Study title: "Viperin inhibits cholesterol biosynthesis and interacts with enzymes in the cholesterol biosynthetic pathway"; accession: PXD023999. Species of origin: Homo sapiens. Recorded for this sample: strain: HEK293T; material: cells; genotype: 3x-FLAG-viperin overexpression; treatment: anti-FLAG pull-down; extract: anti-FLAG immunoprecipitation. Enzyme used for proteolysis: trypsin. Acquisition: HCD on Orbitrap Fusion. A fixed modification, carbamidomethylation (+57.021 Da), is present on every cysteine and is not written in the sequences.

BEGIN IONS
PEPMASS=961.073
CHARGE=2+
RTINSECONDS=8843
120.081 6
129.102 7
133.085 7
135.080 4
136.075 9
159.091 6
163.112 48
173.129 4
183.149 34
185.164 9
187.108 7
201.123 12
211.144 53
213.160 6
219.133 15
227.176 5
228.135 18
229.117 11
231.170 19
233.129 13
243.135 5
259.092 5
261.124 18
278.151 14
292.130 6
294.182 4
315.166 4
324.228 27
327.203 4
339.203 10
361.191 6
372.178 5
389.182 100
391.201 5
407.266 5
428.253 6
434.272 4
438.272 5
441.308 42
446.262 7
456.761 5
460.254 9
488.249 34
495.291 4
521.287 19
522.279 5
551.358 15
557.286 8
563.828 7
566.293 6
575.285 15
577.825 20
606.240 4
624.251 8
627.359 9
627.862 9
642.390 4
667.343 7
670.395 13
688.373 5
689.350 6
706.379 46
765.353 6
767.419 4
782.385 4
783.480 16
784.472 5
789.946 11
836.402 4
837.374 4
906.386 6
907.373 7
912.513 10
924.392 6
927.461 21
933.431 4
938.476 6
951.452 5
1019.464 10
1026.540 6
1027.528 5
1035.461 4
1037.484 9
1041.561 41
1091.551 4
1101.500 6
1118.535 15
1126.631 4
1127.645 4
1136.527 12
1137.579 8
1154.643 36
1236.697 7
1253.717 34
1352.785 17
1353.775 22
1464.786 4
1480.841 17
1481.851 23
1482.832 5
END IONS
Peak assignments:
| m/z | ion |
|---|---|
| 231.170 | y(2)+ +LV |
| 441.308 | y(4)+ +PL |
| 670.395 | b(7)+ |
| 783.480 | b(8)+ +L |
| 912.513 | b(9)+ +E |
| 456.761 | b(9)++ |
| 1041.561 | b(10)+ +E |
| 521.287 | b(10)++ |
| 1154.643 | b(11)+ +L |
| 577.825 | b(11)++ |
| 1253.717 | b(12)+ +V |
| 627.359 | b(12)++ |
| 1352.785 | b(13)+ +V |
| 1480.841 | b(14)+ +Q |
| 213.160 | y(2)-H2O+ |
| 339.203 | b(4)-NH3+ |
| 1236.697 | b(12)-NH3+ |
| 228.135 | int. GGI |
| 315.166 | int. ISN |
| 324.228 | int. PLL |
| 327.203 | int. VVQ |
| 372.178 | int. LEE |
| 428.253 | int. ISNI |
| 438.272 | int. VQPL |
| 627.862 | b(12)++ iso1 |
| 1481.851 | b(14)+ iso1 |
What it could be: {"KGGISNILEELVVQPLLV": "99%"}
Mods: none; Matched intensity: 34%; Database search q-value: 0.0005; Source protein: T-complex protein 1 subunit delta (CCT4, P50991); Protein's organism: Homo sapiens; Precursor neutral mass: 1920.131 Da; Cleavage: one end was not made by the enzyme; Stretches of unproven order: K1-I7, P15-L16, L17-V18